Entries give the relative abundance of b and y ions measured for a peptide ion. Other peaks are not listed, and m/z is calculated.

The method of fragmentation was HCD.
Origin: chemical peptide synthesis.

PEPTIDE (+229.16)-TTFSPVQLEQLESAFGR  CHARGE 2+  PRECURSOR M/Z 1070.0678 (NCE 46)
[
- 331.218 | 100 <b1+>
- 432.266 | 81 <b2+>
- 175.119 | 59 <y1+>
- 666.366 | 56 <b4+>
- 537.278 | 41 <y5+>
- 579.334 | 41 <b3+>
- 232.140 | 18 <y2+>
- 862.487 | 15 <b6+>
- 450.246 | 14 <y4+>
- 379.209 | 13 <y3+>
- 990.546 | 11 <b7+>
- 454.235 | 5 <y8++>
- 779.405 | 5 <y7+>
- 907.463 | 5 <y8+>
- 763.419 | 4 <b5+>
- 1036.506 | 3 <y9+>
- 1103.630 | 3 <b8+>
- 1149.590 | 2 <y10+>
- 1277.648 | 2 <y11+>
- 1473.770 | 2 <y13+>
]

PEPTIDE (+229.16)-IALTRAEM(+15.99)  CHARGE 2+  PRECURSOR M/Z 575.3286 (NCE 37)
[
- 527.375 | 100 <b3+>
- 492.806 | 94 <b7++>
- 414.291 | 72 <b2+>
- 392.766 | 70 <b5++>
- 343.254 | 64 <b1+>
- 166.053 | 40 <y1+>
- 628.423 | 40 <b4+>
- 807.403 | 34 <y7+>
- 428.284 | 17 <b6++>
- 736.366 | 8 <y6+>
- 295.096 | 6 <y2+>
]

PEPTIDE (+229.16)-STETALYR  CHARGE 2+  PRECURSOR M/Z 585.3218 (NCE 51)
[
- 175.119 | 100 <y1+>
- 547.292 | 45 <b3+>
- 648.340 | 38 <b4+>
- 317.202 | 18 <b1+>
- 719.377 | 13 <b5+>
- 418.250 | 12 <b2+>
- 338.182 | 9 <y2+>
- 623.351 | 6 <y5+>
- 522.303 | 4 <y4+>
- 451.266 | 2 <y3+>
]

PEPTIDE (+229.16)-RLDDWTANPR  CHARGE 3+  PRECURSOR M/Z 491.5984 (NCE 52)
[
- 307.695 | 100 <b3++>
- 365.208 | 94 <b4++>
- 175.119 | 59 <y1+>
- 193.639 | 52 <b1++>
- 272.172 | 46 <y2+>
- 457.252 | 34 <y4+>
- 558.299 | 24 <y5+>
- 729.409 | 22 <b4+>
- 386.271 | 17 <b1+>
- 458.248 | 17 <b5++>
- 614.382 | 12 <b3+>
- 386.215 | 9 <y3+>
- 744.379 | 8 <y6+>
- 250.181 | 6 <b2++>
- 499.355 | 4 <b2+>
- 1016.536 | 2 <b6+>
]

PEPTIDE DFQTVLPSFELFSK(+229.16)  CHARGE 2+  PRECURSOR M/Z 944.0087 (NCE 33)
[
- 1183.656 | 100 <y8+>
- 1296.740 | 32 <y9+>
- 492.209 | 25 <b4+>
- 376.276 | 24 <y1+>
- 610.376 | 23 <y3+>
- 463.308 | 20 <y2+>
- 723.460 | 16 <y4+>
- 391.161 | 14 <b3+>
- 263.103 | 10 <b2+>
- 591.277 | 10 <b5+>
- 852.503 | 10 <y5+>
- 1086.603 | 8 <y7+>
- 648.874 | 7 <y9++>
- 999.571 | 6 <y6+>
- 1395.808 | 6 <y10+>
- 592.332 | 5 <y8++>
]

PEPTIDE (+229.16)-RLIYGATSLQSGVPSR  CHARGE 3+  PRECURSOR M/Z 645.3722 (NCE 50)
[
- 175.119 | 100 <y1+>
- 359.204 | 69 <y3+>
- 602.326 | 54 <y6+>
- 193.639 | 47 <b1++>
- 386.271 | 46 <b1+>
- 416.766 | 41 <b5++>
- 832.524 | 33 <b5+>
- 515.294 | 29 <y5+>
- 452.284 | 23 <b6++>
- 730.384 | 21 <y7+>
- 499.355 | 17 <b2+>
- 250.181 | 14 <b2++>
- 388.255 | 13 <b4++>
- 612.439 | 13 <b3+>
- 502.808 | 11 <b7++>
- 546.324 | 11 <b8++>
- 903.561 | 11 <b6+>
- 262.151 | 10 <y2+>
- 306.723 | 9 <b3++>
- 775.503 | 9 <b4+>
- 843.468 | 9 <y8+>
- 930.500 | 9 <y9+>
- 458.272 | 7 <y4+>
- 1091.641 | 7 <b8+>
- 1004.609 | 6 <b7+>
- 180.106 | 3 <y3++>
- 1031.548 | 3 <y10+>
]

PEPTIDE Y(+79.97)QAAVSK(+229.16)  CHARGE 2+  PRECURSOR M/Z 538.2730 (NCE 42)
[
- 463.308 | 100 <y2+>
- 372.096 | 51 <b2+>
- 562.376 | 44 <y3+>
- 633.413 | 42 <y4+>
- 376.276 | 36 <y1+>
- 704.450 | 34 <y5+>
- 443.133 | 24 <b3+>
]